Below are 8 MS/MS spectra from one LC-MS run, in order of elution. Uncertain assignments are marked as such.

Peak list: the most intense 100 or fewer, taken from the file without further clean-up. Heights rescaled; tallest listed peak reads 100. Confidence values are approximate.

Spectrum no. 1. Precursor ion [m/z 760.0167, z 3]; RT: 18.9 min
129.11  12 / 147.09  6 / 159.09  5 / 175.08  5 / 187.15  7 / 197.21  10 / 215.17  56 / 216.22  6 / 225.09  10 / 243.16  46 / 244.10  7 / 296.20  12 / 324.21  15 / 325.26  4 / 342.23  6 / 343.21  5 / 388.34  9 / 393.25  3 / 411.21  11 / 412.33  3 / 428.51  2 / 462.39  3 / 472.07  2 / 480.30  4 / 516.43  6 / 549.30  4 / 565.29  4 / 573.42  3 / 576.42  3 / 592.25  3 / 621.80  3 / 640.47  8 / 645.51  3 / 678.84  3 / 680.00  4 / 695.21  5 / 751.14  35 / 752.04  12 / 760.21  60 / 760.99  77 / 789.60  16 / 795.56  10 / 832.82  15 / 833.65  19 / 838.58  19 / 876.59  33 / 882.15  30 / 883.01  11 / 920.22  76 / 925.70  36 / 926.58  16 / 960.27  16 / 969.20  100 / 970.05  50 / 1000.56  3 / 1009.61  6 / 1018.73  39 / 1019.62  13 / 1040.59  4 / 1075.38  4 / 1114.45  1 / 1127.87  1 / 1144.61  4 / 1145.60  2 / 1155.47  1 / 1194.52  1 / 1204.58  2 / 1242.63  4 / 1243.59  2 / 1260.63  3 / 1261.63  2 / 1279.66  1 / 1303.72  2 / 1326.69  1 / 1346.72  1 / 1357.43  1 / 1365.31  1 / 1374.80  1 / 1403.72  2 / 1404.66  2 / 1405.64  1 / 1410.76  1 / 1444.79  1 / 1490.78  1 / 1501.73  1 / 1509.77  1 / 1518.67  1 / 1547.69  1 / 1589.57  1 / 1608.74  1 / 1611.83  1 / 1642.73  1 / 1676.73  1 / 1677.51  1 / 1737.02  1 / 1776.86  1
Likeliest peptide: none found

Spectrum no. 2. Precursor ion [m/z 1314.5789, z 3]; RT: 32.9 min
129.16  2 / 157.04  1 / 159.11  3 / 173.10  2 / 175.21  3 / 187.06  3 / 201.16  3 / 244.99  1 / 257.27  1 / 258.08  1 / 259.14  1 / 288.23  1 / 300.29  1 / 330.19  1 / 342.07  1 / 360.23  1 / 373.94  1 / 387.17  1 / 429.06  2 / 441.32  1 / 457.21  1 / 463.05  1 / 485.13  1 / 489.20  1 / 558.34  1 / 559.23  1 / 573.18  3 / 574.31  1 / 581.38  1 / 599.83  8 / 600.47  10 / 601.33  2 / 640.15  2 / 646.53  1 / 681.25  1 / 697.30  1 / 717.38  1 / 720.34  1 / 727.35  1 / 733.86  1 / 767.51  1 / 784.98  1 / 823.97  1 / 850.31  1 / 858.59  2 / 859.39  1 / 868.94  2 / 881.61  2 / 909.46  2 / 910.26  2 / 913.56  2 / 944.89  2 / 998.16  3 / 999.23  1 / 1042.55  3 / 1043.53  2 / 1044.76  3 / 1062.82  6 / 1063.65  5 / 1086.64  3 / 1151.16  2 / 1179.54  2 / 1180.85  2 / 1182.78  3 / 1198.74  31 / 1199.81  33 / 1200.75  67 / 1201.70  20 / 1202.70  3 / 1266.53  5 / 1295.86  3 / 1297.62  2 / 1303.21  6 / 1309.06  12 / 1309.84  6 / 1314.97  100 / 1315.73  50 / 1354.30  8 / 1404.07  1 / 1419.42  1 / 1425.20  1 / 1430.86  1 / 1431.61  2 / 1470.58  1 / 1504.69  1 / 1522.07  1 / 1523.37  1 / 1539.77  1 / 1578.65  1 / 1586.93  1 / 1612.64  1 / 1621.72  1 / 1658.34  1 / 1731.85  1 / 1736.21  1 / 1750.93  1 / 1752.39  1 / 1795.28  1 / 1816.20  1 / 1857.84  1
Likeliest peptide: SLVSTTSSSGSSRDSHSAMEEPTGSEASAQNGTGSPWDR selected as M+1
Assignment confidence: fairly confident
Close rivals: none close
Formula: C156H246N50O68S
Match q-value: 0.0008
Residues the ladder does not order: S1-L2, V3-E20, P22-A29, Q30-T33, G34-S35, P36-D38
Labelled peaks: 159.11 imm W, 173.10 a2+, 175.21 y1+, 201.16 b2+, 559.23 y10++, 573.18 y4+, 574.31 y4+ iso1, 717.38 y6+, 909.46 y18++, 998.16 b20++, 1062.82 b21++

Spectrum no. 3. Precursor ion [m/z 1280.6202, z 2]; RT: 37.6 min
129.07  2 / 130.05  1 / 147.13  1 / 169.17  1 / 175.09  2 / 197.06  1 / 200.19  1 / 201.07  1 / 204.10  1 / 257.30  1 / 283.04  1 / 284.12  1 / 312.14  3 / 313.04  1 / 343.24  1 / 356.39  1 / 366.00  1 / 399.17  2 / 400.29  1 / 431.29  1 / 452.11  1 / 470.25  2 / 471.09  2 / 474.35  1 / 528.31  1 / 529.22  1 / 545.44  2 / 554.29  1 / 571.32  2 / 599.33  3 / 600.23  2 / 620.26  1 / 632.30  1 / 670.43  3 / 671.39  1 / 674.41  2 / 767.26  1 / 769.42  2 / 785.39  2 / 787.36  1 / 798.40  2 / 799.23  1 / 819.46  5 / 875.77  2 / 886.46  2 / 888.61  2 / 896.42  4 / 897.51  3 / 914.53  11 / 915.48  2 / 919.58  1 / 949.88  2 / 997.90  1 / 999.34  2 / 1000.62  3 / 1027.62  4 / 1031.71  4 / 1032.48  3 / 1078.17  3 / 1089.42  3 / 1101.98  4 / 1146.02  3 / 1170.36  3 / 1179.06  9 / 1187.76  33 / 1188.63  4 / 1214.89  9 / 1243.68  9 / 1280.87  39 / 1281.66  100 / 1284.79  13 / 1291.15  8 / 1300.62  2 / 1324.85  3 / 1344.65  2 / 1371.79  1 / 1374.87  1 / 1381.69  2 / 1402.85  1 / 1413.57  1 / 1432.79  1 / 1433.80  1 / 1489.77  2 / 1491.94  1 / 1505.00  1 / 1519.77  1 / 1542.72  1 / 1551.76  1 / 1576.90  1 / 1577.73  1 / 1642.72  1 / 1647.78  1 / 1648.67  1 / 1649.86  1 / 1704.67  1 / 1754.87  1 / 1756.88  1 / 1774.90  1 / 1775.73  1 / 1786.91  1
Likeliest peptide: SVPVDSAEAQSGGMPEETLENGKVK selected as M+1
Assignment confidence: tentative
Close rivals: SVPVDSAEAQ(deam)SGGMPEETLENGKVK - tentative
Either deamidation, or the instrument picked a heavier isotope.
Labelled peaks under the best match: 129.07 y1-H2O+, 147.13 y1+, 169.17 b2-H2O+, 284.12 b3+, 356.39 y3-H2O+, 431.29 y4+, 470.25 a5+, 528.31 y5-NH3+, 545.44 y5+, 674.41 y6+, 767.26 b8-H2O+, 769.42 y7-H2O+, 785.39 b8+, 787.36 y7+, 888.61 y8+, 1000.62 y9-NH3+, 1031.71 y20++, 1089.42 y21++, 1243.68 y11+, 1374.87 y12+, 1542.72 b16+, 1756.88 y17-H2O+

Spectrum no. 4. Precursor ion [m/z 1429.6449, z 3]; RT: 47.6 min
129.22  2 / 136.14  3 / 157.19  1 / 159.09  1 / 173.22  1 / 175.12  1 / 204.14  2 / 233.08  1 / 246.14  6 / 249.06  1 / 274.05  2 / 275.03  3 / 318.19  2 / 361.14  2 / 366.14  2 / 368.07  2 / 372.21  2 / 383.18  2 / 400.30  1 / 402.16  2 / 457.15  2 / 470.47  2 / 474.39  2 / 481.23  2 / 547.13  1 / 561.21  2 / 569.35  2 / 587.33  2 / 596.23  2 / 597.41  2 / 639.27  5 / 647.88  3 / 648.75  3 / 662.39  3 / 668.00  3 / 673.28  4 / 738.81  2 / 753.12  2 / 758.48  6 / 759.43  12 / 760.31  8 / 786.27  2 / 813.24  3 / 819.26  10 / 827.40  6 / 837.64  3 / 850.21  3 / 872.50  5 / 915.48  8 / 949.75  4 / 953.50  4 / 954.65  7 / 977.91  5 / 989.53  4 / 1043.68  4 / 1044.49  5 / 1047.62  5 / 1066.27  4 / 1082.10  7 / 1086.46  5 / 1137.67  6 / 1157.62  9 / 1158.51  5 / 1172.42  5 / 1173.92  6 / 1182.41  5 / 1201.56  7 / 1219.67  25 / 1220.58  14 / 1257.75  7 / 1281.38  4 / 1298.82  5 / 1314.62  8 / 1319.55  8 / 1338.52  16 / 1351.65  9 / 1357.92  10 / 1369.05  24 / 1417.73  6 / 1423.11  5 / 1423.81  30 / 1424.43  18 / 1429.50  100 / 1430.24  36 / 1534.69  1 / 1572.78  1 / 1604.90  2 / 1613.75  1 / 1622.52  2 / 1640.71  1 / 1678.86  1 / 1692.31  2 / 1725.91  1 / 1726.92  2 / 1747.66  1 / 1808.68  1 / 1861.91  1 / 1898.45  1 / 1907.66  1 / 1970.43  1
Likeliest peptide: SWGNNNYPQQRPEPYYQQQYTQYGHNQRPPYGYY selected as M+2
Assignment confidence: leaning
Close rivals: none close
Labelled peaks: 136.14 imm Y, 159.09 imm W, 246.14 a2+, 274.05 b2+, 402.16 y3+, 647.88 y10++, 662.39 y5+, 673.28 b6+, 759.43 y6+, 872.50 y14++, 915.48 y7+, 1044.49 b9-NH3+, 1082.10 y17++, 1157.62 y9+, 1158.51 y9+ iso1, 1172.42 b10-NH3+, 1281.38 y30+++, 1314.62 b32+++, 1351.65 y11+, 1357.92 y21++, 1369.05 b33+++, 1423.11 p-H2O+++, 1726.92 y14-NH3+

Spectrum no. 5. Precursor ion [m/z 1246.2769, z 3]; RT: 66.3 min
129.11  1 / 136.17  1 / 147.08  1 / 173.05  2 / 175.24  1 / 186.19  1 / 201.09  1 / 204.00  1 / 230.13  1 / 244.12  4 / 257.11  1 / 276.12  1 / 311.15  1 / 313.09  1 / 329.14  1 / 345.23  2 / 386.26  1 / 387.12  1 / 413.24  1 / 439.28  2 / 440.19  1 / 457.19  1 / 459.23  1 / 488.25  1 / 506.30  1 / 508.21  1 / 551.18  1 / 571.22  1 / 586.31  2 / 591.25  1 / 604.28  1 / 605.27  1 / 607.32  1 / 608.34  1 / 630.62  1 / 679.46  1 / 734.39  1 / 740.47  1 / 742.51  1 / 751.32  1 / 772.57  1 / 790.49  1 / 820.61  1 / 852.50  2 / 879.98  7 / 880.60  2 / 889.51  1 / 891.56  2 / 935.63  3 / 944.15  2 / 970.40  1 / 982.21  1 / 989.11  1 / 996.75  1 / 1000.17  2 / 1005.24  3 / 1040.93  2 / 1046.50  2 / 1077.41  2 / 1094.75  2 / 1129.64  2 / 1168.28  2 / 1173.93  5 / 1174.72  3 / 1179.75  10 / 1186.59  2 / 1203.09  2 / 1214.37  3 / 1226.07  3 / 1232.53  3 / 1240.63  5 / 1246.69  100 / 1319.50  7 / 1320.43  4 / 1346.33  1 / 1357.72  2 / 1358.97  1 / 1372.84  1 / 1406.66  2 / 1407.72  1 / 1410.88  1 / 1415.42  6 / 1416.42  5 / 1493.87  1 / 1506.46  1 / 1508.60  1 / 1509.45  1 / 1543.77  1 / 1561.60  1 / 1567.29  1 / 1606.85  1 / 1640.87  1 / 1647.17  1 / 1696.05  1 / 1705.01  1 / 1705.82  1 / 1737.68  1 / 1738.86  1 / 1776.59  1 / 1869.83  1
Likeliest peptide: TVQGAFFGVPVYKDHENCISGEDITHNGIVYTPK selected as M+1
Assignment confidence: fairly confident
Close rivals: TVQGAFFGVPVYKDHEN(deam)CISGEDITHNGIVYTPK - doubtful
Either deamidation, or the instrument picked a heavier isotope.
Formula: C168H251N43O52S
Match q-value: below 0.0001
Residues the ladder does not order: T1-V2, G8-V9, P10-S20, G21-E22, D23-I24, T25-H26, N27-G28
Labelled peaks under the best match: 129.11 y1-H2O+, 136.17 imm Y, 147.08 y1+, 201.09 b2+, 244.12 y2+, 311.15 b3-H2O+, 329.14 b3+, 345.23 y3+, 386.26 b4+, 439.28 b5-H2O+, 440.19 b5-H2O+ iso1, 457.19 b5+, 508.21 y4+, 586.31 b6-H2O+, 604.28 b6+, 607.32 y5+, 679.46 y12++, 734.39 b7-NH3+, 751.32 b7+, 772.57 y14++, 790.49 b8-H2O+, 889.51 b9-H2O+, 891.56 y8+, 944.15 y25+++, 1129.64 y10+, 1357.72 y12+, 1415.42 y25++, 1508.60 b28++, 1543.77 y14+

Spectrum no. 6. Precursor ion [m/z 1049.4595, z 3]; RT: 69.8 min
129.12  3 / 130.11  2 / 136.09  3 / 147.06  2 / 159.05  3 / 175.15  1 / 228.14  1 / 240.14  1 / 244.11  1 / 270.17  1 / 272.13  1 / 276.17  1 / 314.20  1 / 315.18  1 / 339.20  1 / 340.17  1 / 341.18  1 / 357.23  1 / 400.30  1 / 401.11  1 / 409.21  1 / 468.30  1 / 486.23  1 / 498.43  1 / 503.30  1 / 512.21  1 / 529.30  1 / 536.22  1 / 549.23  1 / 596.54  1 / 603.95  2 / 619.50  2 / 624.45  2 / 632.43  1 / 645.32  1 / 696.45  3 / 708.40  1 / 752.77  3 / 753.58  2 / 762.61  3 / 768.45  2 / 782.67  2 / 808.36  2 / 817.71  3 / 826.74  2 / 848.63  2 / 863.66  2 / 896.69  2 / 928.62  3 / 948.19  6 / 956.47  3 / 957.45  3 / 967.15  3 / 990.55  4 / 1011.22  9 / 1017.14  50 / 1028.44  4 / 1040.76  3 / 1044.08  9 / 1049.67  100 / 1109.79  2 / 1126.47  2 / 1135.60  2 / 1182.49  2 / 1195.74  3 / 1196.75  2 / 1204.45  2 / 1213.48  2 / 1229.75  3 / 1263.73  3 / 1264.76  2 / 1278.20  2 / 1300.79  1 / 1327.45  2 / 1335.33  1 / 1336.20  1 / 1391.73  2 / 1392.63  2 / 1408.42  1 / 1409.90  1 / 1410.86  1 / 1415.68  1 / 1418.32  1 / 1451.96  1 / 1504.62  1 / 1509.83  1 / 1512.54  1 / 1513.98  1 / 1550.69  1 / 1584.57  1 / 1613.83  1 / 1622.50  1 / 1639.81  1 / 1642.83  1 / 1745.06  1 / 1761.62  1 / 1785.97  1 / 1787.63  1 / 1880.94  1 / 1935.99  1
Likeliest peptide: RLSENNCS(ph)LDDWEIGAGHLSSSAFNSEK
Assignment confidence: fairly confident
Close rivals: none close
Formula: C128H197N38O51PS
Precursor mass error: +3.8 ppm
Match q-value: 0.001
Residues the ladder does not order: R1-L2, N5-D11, W12-I14, G15-A16, H18-L19, S20-A23, F24-S26
Labelled peaks: 147.06 y1+, 159.05 imm W, 270.17 b2+, 276.17 y2+, 357.23 b3+, 468.30 b4-H2O+, 486.23 b4+, 603.95 y11++, 624.45 y5+, 632.43 y12++, 708.40 b12-H3PO4++, 956.47 y9+, 990.55 b18-H3PO4++, 1017.14 p-H3PO4+++, 1213.48 b23-H3PO4++, 1263.73 y12+, 1264.76 y12+ iso1, 1327.45 b11+, 1391.73 y14+, 1392.63 y14+ iso1, 1415.68 b12-H3PO4+, 1785.97 b16-H3PO4+

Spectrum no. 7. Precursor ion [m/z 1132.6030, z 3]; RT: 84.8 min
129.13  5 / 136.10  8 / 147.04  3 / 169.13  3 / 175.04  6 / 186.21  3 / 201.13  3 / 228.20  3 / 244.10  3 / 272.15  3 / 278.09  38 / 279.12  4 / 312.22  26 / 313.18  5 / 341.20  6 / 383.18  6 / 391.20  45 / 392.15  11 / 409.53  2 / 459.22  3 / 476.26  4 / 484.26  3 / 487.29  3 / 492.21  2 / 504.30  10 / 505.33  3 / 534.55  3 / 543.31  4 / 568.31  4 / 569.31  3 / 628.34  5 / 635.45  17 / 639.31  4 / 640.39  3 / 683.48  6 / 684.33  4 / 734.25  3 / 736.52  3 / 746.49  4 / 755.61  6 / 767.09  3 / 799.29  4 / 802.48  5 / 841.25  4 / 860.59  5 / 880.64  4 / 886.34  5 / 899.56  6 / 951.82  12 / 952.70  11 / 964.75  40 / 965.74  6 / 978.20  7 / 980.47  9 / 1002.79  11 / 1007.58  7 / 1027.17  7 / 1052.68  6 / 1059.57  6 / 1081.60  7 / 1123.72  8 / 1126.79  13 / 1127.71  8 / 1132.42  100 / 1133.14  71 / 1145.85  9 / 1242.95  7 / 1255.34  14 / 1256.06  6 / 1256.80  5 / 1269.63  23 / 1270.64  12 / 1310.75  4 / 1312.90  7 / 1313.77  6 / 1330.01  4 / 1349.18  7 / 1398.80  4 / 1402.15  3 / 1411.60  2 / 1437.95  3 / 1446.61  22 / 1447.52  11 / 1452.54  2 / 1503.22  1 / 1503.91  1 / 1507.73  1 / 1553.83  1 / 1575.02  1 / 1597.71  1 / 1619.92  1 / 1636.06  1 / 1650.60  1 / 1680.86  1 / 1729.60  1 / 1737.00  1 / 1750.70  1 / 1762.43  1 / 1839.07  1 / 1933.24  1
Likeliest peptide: YNILPVADGKAPFALQVNTLPLNFDKAGDHR selected as M+1
Assignment confidence: fairly confident
Close rivals: none close
Formula: C155H240N42O44
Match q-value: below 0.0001
Residues the ladder does not order: Y1-N2, P5-A7, G9-V17, N18-L20, P21-L22, N23-D25, K26-A27, G28-D29
Labelled peaks: 136.10 imm Y, 175.04 y1+, 278.09 b2+, 312.22 y2+, 391.20 b3+, 392.15 b3+ iso1, 476.26 a4+, 484.26 y4+, 487.29 b4-NH3+, 504.30 b4+, 505.33 b4+ iso1, 635.45 y11++, 683.48 y6+, 684.33 y6+ iso1, 886.34 b8+, 899.56 b17++, 964.75 y27+++, 1059.57 y9+, 1255.34 y23++, 1269.63 y11+, 1270.64 y11+ iso1, 1312.90 y24++, 1446.61 y27++, 1503.22 y28++, 1553.83 b15-NH3+, 1597.71 y14+

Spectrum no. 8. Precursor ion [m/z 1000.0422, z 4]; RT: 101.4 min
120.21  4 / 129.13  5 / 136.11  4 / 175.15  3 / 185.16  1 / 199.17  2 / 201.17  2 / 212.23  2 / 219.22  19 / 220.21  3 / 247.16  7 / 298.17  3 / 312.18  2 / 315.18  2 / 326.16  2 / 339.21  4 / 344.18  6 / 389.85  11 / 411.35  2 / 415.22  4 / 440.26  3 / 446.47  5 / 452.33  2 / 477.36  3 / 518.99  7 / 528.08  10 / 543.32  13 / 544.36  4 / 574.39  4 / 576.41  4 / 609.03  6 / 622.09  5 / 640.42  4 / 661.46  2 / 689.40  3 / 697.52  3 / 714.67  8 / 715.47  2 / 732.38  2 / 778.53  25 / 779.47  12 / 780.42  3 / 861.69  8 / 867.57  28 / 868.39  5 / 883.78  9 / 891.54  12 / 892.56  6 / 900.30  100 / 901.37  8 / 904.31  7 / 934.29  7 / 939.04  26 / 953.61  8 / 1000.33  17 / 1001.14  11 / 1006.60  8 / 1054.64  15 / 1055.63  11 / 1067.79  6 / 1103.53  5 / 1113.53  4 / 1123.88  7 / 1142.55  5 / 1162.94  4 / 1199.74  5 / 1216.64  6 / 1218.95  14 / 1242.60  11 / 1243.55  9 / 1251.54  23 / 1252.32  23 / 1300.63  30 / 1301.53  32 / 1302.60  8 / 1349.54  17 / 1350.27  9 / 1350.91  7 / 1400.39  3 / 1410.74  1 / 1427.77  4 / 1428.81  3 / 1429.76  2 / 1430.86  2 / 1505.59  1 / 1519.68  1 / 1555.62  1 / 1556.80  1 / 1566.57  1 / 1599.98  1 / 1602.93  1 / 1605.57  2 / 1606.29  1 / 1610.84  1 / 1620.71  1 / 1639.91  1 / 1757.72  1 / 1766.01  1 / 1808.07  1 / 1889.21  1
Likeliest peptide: VFPMDAKPSLLTPPGSILISS(ph)PIKPNPLDLPQLQHR
Assignment confidence: leaning
Close rivals: VFPMDAKPSLLTPPGSILIS(ph)SPIKPNPLDLPQLQHR - doubtful; VFPMDAKPSLLTPPGS(ph)ILISSPIKPNPLDLPQLQHR - doubtful
Too few site-determining ions to place the modification firmly.
Labelled peaks under the best match: 120.21 imm F, 175.15 y1+, 219.22 a2+, 247.16 b2+, 312.18 y2+, 344.18 b3+, 389.85 y6++, 440.26 y3+, 446.47 y7++, 609.03 y10++, 661.46 b6+, 714.67 y12++, 778.53 y6+, 779.47 y6+ iso1, 861.69 y23-H2O+++, 883.78 y15++, 891.54 y7+, 892.56 y7+ iso1, 900.30 y24+++, 1006.60 y8+, 1067.79 b21-H3PO4++, 1123.88 y19++, 1216.64 y10+, 1218.95 y33+++, 1242.60 b35-H3PO4+++, 1252.32 y22++, 1300.63 b12+ or y23++, 1349.54 y24++, 1350.91 y25-H3PO4++, 1427.77 y12+, 1428.81 y12+ iso1, 1430.86 b27-H2O++, 1766.01 y15+

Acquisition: Sample source (organism): Mus musculus. Sample conditions: strain: TX1072 female embryonic stem cell line or derived clone; material: embryonic stem cell nuclear extract; extract: anti-FLAG immunoprecipitation, on-bead digest. Enzyme used for proteolysis: trypsin. Note that the data were acquired on Orbitrap Fusion with HCD fragmentation. Fragment masses are of low resolution, good to about 0.5 m/z.